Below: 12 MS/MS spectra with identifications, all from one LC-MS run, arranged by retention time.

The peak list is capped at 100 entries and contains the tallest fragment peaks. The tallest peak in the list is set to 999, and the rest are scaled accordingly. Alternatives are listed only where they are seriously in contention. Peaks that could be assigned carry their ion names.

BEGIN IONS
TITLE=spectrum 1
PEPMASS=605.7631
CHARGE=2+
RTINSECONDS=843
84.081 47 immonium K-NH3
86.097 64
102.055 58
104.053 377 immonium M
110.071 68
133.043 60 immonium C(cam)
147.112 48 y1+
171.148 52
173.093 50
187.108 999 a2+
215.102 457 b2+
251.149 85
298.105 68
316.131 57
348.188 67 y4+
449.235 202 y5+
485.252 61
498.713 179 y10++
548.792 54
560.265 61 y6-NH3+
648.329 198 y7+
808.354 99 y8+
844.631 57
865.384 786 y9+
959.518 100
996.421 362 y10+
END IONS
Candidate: DVMGC(+57.02)AQTGSGK
Chance of being right: 0.99

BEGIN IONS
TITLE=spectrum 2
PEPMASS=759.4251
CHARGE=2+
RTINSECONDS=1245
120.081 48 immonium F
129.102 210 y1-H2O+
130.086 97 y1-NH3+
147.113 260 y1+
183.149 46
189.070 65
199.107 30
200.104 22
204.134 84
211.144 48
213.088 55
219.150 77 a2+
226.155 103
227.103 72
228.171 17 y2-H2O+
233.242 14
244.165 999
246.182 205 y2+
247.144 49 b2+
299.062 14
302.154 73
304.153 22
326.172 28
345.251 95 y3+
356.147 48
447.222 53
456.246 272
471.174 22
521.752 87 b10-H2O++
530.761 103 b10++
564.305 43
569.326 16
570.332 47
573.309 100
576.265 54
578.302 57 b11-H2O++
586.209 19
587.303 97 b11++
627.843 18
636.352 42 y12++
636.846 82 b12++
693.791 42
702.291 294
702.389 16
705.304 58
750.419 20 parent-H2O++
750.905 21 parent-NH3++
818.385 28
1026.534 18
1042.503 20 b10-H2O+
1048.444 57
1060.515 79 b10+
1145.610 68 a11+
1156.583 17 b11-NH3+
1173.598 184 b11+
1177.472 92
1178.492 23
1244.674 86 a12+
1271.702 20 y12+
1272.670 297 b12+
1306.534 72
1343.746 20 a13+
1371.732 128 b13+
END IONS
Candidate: VFSGNRPTNSIVVK
Chance of being right: 0.90
Likely also present: LPEEDDIEEGGEGK, 2+, precursor 758.84. Ions: y2+ 204.134, b2+ 211.144, y5+ 447.222, y6+ 576.265, y7+ 705.304, y8+ 818.385, y10+ 1048.444, y12+ 1306.534

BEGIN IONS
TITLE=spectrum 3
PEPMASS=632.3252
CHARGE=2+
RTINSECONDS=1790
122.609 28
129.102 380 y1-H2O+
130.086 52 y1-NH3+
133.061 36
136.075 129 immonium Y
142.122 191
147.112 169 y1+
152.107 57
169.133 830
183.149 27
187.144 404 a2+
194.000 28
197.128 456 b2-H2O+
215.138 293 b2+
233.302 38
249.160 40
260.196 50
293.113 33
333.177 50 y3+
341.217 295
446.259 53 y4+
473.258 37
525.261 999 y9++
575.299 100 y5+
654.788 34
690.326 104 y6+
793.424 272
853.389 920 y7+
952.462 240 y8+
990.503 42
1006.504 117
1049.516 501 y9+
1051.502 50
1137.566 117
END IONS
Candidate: LTPVYDELGEK
Chance of being right: 0.99

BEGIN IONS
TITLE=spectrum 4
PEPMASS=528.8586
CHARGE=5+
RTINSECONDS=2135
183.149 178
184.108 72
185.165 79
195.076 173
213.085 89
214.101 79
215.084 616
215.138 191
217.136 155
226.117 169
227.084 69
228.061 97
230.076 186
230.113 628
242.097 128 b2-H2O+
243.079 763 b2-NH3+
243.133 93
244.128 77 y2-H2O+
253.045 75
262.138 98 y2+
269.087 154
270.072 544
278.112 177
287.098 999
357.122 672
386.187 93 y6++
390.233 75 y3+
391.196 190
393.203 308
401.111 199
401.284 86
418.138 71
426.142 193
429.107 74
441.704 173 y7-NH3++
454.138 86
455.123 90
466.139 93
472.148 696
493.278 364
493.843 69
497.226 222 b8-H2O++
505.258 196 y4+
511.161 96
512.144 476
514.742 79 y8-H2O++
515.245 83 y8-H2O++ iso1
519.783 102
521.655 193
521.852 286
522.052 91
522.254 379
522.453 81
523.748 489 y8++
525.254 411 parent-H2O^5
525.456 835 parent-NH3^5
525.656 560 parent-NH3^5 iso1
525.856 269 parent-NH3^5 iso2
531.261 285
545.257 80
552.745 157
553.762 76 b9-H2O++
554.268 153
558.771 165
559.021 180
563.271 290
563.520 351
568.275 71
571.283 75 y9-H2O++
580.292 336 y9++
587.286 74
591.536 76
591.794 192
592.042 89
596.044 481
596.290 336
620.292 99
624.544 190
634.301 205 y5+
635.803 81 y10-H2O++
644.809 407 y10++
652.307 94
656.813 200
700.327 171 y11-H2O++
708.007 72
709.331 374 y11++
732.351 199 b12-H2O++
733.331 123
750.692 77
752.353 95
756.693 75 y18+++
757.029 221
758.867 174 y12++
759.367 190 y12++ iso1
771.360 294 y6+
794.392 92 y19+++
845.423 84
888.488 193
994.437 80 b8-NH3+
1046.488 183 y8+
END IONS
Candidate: QMLEEHDKLVEEIFQHEDKDK
Chance of being right: 0.99

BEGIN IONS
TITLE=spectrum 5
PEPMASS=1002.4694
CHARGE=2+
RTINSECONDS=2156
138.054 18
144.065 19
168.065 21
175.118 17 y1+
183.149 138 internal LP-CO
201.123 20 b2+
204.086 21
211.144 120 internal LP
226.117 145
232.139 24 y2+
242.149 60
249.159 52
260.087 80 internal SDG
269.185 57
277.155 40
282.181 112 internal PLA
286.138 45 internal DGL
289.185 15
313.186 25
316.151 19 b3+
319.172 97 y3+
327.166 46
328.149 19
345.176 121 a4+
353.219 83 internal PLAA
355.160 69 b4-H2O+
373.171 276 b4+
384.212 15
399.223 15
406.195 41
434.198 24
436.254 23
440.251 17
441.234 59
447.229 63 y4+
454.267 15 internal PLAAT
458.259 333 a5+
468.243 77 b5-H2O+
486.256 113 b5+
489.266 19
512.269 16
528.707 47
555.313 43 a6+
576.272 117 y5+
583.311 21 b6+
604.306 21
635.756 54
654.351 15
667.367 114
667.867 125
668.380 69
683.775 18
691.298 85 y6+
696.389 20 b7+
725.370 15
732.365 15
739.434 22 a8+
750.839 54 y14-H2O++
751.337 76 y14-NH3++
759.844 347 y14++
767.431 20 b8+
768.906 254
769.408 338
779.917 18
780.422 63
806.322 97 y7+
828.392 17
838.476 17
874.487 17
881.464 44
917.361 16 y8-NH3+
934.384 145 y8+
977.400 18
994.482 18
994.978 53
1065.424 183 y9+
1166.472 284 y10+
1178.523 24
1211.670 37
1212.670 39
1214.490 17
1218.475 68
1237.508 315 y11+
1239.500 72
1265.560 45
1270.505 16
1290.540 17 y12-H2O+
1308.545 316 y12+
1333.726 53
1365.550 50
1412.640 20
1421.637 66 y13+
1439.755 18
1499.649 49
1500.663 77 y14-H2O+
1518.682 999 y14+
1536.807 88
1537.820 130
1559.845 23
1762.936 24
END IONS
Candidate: LSDGLPLAATMQDDEQSGR
Chance of being right: 0.99

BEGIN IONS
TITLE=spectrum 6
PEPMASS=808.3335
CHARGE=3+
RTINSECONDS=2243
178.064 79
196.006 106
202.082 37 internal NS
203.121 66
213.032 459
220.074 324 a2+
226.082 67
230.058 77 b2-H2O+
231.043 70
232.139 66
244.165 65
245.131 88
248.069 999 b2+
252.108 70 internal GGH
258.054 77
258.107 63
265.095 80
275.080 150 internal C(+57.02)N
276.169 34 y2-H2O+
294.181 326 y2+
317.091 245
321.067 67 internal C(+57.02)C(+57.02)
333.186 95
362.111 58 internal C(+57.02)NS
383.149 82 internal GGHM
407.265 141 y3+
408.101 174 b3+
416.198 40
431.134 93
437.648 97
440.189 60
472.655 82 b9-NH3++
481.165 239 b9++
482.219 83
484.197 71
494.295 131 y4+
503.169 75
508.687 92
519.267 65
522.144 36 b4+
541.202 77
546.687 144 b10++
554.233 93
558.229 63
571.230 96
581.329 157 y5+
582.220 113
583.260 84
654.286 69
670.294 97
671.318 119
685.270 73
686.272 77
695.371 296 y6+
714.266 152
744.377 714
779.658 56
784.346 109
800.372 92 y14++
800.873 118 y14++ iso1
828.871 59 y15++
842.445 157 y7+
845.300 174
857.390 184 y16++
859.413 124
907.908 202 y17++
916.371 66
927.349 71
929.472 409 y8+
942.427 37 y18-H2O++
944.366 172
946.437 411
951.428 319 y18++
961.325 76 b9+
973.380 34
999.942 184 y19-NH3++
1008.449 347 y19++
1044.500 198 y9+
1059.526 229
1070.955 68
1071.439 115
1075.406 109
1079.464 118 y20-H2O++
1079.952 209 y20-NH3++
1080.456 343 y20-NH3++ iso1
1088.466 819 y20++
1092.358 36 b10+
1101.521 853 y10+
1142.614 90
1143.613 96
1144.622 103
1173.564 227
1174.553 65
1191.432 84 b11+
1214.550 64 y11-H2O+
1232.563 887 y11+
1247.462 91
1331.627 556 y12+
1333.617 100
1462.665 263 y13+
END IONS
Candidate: SC(+57.02)C(+57.02)NSTGGHMVMGDSFNSSLFK
Chance of being right: 0.99

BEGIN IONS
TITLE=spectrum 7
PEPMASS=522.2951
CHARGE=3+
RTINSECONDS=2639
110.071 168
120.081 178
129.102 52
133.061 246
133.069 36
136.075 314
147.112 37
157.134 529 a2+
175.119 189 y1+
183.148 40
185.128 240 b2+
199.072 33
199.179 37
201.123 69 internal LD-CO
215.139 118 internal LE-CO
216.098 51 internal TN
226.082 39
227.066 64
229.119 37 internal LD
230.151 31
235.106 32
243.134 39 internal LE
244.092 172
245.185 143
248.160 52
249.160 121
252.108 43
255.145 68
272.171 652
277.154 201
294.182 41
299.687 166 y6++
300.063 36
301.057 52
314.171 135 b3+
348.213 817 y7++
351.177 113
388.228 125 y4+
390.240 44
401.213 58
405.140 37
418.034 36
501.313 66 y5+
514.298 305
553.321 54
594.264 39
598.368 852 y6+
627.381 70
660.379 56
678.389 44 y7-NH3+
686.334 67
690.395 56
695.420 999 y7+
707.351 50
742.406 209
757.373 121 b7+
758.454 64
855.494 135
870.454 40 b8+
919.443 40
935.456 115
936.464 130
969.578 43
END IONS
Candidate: ALELDTNLPPLGGVR
Chance of being right: 0.99
Likely also present: DQVNHLLDIIEPR, 3+, precursor 521.28. Ions: b2+ 244.092, y2+ 272.171, y3+ 401.213, y4+ 514.298, b5+ 594.264, y5+ 627.381, b6+ 707.351, y6+ 742.406, y7+ 855.494, b8+ 935.456

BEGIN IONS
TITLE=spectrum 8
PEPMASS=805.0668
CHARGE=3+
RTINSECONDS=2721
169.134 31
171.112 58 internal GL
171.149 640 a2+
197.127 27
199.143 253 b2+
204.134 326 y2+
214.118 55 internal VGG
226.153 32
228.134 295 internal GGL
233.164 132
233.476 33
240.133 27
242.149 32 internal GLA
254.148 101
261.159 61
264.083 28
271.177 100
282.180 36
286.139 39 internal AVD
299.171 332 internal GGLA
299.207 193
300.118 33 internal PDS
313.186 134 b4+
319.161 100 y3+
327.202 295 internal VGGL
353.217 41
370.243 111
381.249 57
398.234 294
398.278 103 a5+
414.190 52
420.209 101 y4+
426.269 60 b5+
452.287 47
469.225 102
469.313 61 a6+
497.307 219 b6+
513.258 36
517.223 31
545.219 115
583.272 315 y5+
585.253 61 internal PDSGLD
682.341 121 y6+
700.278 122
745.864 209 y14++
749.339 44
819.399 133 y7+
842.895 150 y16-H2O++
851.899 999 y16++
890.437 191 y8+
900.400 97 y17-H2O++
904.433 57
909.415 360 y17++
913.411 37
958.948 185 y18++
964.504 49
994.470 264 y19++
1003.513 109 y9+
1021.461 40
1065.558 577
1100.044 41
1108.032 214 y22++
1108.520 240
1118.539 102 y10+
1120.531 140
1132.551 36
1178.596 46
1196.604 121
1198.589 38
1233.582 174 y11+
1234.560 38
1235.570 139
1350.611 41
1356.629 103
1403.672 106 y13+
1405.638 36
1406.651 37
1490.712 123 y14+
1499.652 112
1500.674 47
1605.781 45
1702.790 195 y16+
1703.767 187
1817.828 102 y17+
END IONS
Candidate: VVGGLAVDPDSGLDDIAHVYTDGK
Chance of being right: 0.99

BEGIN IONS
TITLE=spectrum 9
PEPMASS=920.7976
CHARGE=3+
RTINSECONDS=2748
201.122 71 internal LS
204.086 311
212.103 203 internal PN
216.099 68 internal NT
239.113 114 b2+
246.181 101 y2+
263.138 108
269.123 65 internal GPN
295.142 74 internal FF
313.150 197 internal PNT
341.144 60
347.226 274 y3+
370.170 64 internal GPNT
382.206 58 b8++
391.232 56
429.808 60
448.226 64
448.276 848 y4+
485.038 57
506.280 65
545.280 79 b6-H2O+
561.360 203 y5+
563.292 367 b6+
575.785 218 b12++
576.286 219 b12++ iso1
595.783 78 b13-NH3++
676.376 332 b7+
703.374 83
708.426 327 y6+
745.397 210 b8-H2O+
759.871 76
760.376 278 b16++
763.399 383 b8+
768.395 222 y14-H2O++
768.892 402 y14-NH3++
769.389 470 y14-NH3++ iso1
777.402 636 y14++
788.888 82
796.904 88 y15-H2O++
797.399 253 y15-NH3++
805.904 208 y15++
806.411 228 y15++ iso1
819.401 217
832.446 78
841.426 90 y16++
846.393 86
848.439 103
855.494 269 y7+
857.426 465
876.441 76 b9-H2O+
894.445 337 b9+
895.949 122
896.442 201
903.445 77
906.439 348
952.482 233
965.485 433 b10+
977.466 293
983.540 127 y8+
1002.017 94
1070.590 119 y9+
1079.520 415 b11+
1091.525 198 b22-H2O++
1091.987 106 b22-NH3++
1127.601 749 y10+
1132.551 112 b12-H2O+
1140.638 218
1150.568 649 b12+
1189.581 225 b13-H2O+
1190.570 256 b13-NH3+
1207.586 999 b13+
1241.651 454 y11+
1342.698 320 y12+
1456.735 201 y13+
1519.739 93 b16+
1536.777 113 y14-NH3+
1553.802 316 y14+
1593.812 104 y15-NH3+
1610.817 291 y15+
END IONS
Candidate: HTGPGILSMANAGPNTNGSQFFITTVK
Chance of being right: 0.99

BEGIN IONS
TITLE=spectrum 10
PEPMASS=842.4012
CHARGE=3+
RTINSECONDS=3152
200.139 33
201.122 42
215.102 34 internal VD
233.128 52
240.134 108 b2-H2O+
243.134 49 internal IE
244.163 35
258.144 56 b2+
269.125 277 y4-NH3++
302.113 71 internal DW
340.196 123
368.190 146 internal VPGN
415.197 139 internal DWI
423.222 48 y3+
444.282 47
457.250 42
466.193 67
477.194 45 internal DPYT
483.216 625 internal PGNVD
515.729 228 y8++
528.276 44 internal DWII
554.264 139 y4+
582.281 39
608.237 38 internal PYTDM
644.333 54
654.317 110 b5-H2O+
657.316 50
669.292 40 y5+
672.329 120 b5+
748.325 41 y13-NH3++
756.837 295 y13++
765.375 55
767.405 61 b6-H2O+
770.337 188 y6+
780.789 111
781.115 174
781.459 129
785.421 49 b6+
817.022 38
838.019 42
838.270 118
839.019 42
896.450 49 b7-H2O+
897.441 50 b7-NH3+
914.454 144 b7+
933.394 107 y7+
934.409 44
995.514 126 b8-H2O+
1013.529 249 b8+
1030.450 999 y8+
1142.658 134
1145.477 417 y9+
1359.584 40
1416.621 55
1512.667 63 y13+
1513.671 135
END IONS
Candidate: EKDWIIEVPGNVDPYTDMFEK
Chance of being right: 0.99

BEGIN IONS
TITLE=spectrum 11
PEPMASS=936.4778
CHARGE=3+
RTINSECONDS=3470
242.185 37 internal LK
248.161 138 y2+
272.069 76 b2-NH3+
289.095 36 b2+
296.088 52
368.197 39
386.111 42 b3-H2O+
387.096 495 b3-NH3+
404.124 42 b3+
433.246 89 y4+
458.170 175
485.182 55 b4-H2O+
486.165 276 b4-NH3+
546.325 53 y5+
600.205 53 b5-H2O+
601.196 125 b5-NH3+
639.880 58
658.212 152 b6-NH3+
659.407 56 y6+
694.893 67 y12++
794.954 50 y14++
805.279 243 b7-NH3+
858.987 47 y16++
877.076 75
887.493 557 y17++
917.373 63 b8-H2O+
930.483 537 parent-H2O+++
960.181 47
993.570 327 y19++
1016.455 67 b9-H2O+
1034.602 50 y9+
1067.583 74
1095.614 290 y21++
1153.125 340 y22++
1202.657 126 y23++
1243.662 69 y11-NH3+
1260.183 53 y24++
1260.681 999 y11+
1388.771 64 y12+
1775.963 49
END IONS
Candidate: QC(+57.02)DVDGFLVGGASLKPEFIDIINATK
Chance of being right: 0.99

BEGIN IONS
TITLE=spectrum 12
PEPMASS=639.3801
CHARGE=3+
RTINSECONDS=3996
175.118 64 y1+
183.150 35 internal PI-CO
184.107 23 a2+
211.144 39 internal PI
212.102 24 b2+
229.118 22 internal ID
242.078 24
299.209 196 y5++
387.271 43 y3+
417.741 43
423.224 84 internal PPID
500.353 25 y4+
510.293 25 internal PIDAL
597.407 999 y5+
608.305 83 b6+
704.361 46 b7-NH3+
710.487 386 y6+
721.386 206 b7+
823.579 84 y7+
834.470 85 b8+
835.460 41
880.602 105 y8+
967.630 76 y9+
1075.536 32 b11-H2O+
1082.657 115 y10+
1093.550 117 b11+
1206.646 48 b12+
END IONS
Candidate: NPPIDALIDSGILPILVR
Chance of being right: 0.99

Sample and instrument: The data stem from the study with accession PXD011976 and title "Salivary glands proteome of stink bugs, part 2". Source organism: Nezara viridula. Conditions of this sample: material: salivary glands; sex and stage: mature female; extract: soluble protein extract, trypsin digest. Digestion enzyme: trypsin. The spectra were recorded on Q Exactive Plus.